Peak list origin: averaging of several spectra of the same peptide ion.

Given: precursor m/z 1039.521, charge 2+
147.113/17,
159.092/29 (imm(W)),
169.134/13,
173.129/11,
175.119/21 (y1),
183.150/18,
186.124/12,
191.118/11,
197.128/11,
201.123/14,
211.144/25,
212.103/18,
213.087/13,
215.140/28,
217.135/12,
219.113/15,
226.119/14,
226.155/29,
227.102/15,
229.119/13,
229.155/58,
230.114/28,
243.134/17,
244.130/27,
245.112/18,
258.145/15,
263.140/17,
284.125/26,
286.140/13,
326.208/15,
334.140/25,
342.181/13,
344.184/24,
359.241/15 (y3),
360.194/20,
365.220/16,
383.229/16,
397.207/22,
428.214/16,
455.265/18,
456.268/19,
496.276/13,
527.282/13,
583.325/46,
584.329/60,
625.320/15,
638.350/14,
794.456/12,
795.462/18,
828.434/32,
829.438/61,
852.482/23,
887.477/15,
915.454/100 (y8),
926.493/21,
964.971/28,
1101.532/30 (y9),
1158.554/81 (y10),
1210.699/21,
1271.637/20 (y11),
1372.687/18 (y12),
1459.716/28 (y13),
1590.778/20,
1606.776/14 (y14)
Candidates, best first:
1. ALWTFSTLGWPENTDALR (confidence 0.99)
Modified residues: none
Formula: C96H140N24O28
Calculated mass: 2077.0269 Da
Backbone bonds with an ion: 9 of 17
Order not fixed by the main ion series: A1-T4, P11-D15, A16-L17

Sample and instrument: Species sampled: Escherichia coli. Frag. method: HCD.